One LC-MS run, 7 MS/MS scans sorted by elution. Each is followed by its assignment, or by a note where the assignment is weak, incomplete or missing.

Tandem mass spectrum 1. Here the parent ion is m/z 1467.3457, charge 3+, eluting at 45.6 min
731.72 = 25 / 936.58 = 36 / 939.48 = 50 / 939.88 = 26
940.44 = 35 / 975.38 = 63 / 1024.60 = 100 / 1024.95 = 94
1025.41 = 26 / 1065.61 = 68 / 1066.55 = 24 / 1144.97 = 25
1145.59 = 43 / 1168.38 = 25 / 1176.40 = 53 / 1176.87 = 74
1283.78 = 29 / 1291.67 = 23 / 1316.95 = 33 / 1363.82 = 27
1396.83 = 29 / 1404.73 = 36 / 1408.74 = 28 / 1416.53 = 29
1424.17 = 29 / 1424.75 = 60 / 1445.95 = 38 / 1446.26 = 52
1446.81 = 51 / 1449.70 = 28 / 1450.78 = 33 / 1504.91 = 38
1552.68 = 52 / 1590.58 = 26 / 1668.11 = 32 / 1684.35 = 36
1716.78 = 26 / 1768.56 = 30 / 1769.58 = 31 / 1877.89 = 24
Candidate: [+304.2071]-AK[+304.2071]QEPEVN[+0.9840]GGSGDAVPSGNEVSENM[+15.9949]EEEAENQAESR [0.50]; [+304.2071]-AK[+304.2071]QEPEVNGGSGDAVPSGN[+0.9840]EVSENM[+15.9949]EEEAENQAESR [0.10]; [+304.2071]-AK[+304.2071]QEPEVNGGSGDAVPSGNEVSENM[+15.9949]EEEAENQAESR picked at isotope +1 [0.10]
Labelled peaks (first sequence): {"936.58": "b3+", "939.88": "b13++", "975.38": "b14++", "1024.95": "b15++", "1065.61": "b4+", "1066.55": "b4+ iso1", "1145.59": "b18++", "1176.87": "y21++", "1291.67": "b6+ or y11+", "1316.95": "b21++", "1424.75": "b23++", "1552.68": "y13+", "1668.11": "y32++", "1684.35": "b27++", "1768.56": "y15+", "1769.58": "y15+ iso1"}

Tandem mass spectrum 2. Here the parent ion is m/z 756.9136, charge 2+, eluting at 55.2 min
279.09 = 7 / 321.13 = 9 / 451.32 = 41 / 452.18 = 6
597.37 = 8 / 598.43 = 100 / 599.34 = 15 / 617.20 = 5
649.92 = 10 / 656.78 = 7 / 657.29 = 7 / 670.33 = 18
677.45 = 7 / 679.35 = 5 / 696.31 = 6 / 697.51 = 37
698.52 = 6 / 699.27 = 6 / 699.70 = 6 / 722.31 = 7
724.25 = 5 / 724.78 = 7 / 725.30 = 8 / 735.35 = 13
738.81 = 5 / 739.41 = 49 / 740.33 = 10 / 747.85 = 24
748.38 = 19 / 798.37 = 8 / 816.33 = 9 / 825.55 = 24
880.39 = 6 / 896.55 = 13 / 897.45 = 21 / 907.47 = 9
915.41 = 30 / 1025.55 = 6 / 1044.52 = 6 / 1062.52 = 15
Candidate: SLEGTEAQVFK[+304.2071] [0.99]
Labelled peaks: {"451.32": "y1+", "452.18": "y1+ iso1", "598.43": "y2+", "599.34": "y2+ iso1", "617.20": "b6+", "656.78": "y9++", "670.33": "b7-H2O+", "679.35": "y3-H2O+", "697.51": "y3+", "698.52": "y3+ iso1", "747.85": "parent-H2O++", "798.37": "b8-H2O+", "816.33": "b8+", "825.55": "y4+", "896.55": "y5+", "897.45": "b9-H2O+", "915.41": "b9+", "1025.55": "y6+", "1044.52": "b10-H2O+", "1062.52": "b10+"}

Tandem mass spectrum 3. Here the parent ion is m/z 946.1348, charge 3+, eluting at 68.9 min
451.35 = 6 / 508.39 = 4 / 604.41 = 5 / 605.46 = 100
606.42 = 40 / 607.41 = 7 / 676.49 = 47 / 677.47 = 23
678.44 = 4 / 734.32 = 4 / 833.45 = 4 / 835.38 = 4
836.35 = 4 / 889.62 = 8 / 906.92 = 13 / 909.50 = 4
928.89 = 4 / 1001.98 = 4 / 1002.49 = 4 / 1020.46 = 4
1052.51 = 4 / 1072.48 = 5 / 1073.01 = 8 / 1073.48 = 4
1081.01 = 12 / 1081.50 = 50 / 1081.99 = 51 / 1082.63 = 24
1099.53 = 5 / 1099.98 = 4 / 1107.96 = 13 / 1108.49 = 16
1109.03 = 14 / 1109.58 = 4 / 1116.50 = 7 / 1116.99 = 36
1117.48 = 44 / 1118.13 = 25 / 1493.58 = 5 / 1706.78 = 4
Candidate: EEM[+15.9949]SQLTGQNSGDVNVEINVAPGK[+304.2071] [0.90]
Labelled peaks: {"451.35": "y1+", "508.39": "y2+", "605.46": "y3+", "606.42": "y3+ iso1", "676.49": "y4+", "677.47": "y4+ iso1", "734.32": "b6+", "835.38": "b7+", "889.62": "y6+", "1020.46": "b9+", "1052.51": "y18++", "1081.01": "b20++", "1108.49": "y19++", "1116.99": "b21++", "1117.48": "b10-NH3+"}

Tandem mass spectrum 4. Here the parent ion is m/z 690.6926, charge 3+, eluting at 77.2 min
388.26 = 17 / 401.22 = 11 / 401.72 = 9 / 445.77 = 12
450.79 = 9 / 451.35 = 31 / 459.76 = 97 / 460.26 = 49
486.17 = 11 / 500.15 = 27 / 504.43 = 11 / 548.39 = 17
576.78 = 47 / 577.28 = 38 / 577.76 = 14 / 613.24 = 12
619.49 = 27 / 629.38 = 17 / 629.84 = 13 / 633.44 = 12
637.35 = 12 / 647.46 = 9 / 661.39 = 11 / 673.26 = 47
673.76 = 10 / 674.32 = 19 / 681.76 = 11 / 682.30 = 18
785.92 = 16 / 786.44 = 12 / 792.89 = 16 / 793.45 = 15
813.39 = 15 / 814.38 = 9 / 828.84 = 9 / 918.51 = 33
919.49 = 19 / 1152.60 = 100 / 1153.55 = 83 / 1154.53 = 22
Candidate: DVAEAK[+304.2071]PELSLLGDGDH [0.99]
Labelled peaks: {"459.76": "b6++", "486.17": "b5+", "500.15": "y5+", "576.78": "y11++", "613.24": "y6+", "619.49": "y15+++", "629.38": "b9++", "673.26": "b10++", "785.92": "b12++", "792.89": "y12++", "813.39": "y8+", "828.84": "y13++", "918.51": "b6+", "919.49": "b6+ iso1", "1152.60": "y11+", "1153.55": "y11+ iso1"}

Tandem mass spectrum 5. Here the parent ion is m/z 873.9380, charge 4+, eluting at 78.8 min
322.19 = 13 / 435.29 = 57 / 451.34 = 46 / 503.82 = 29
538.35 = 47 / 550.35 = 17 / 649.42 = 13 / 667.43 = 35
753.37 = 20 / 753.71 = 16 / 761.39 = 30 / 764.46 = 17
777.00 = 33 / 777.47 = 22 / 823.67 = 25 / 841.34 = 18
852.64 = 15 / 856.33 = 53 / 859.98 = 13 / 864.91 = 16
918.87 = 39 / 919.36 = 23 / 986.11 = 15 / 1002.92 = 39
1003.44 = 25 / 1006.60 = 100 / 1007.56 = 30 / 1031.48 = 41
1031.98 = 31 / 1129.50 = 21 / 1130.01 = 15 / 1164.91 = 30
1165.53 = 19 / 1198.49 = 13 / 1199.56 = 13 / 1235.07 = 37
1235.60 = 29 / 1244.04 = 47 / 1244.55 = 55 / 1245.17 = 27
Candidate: [+304.2071]-SEEETS[+79.9663]PLVTHQNPAGPVASAPELESK[+304.2071] [0.50]; [+304.2071]-S[+79.9663]EEETSPLVTHQNPAGPVASAPELESK[+304.2071] [0.30]; [+304.2071]-SEEET[+79.9663]SPLVTHQNPAGPVASAPELESK[+304.2071] [0.05]
The site of the modification is ambiguous.
Labelled peaks (first sequence): {"451.34": "y1+", "503.82": "y6++", "538.35": "y2+", "649.42": "y3-H2O+", "667.43": "y3+", "761.39": "b4-H2O+", "918.87": "b13++", "1002.92": "b15++", "1006.60": "y6+", "1007.56": "y6+ iso1", "1031.48": "b16++", "1129.50": "b18++", "1165.53": "b19++", "1199.56": "b20-H2O++", "1235.07": "b21-H2O++", "1244.55": "b21++"}

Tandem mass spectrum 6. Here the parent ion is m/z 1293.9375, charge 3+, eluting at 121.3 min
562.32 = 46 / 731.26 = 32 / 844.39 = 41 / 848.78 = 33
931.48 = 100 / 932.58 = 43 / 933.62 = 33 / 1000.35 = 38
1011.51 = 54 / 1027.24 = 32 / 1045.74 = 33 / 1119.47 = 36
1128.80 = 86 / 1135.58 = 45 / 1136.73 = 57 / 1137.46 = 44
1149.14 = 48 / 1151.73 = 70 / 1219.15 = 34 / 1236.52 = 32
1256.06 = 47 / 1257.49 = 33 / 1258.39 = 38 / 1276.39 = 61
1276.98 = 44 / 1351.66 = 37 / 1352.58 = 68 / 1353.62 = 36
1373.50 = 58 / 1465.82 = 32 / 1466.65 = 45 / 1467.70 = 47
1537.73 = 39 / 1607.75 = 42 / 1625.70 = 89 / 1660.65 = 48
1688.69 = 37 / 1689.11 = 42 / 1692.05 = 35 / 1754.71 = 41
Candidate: [+304.2071]-EGASPTSSSNEDSAAN[+0.9840]GSAETSALDTGFSLNLSELR picked at isotope +2 [0.35]; [+304.2071]-EGASPTSSSN[+0.9840]EDSAANGSAETSALDTGFSLNLSELR picked at isotope +2 [0.25]
Labelled peaks (first sequence): {"562.32": "b3+", "731.26": "y6+", "844.39": "y7+", "931.48": "y8+", "932.58": "y8+ iso1", "1119.47": "b21-H2O++", "1128.80": "b21++", "1135.58": "y10+", "1236.52": "y11+", "1351.66": "y12+", "1466.65": "b12+", "1467.70": "b12+ iso1"}

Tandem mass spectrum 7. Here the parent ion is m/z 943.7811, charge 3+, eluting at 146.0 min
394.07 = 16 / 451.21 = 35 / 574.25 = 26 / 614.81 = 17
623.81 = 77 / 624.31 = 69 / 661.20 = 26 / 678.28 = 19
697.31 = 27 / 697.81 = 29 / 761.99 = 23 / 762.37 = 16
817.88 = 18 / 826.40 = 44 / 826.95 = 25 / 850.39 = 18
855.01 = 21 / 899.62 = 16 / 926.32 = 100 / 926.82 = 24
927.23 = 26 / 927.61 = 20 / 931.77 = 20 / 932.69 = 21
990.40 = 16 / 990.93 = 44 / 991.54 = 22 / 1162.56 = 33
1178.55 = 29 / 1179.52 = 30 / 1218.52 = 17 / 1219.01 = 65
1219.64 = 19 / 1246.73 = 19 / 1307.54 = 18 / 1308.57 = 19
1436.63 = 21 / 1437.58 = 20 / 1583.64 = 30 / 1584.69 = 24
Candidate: DK[+304.2071]PSGDTAAVFEEGGDVDDLLDM[+15.9949]I [0.90]
Labelled peaks: {"394.07": "y3+", "574.25": "b9++", "623.81": "b10++", "697.81": "b11++", "761.99": "b12++", "817.88": "b13-NH3++ or b13-H2O++", "826.40": "b13++", "850.39": "y7+", "855.01": "b14++", "990.93": "b17++", "1178.55": "y11+", "1219.01": "b21++", "1246.73": "b10+", "1307.54": "y12+", "1436.63": "y13+", "1437.58": "y13+ iso1", "1583.64": "y14+", "1584.69": "y14+ iso1"}

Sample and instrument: The specimen is from Homo sapiens. Sample details: strain: Ramos; material: cells; extract: streptavidin enrichment of probe-labelled proteins (protein-directed ABPP); method: TMT multiplex, MS3, Orbitrap; multiplexed conditions: DMSO or competitors FWG-1A, FWG-1B, FWG-2A, FWG-2B (50 µM, 3 h) followed by alkyne probes FWG-3A, FWG-3B, FWG-4A, FWG-4B (10 µM, 1 h); fraction: 04. Digestion enzyme: trypsin. The technique used to fragment the peptides was CID. MS2 resolution: low (0.5 m/z tolerance).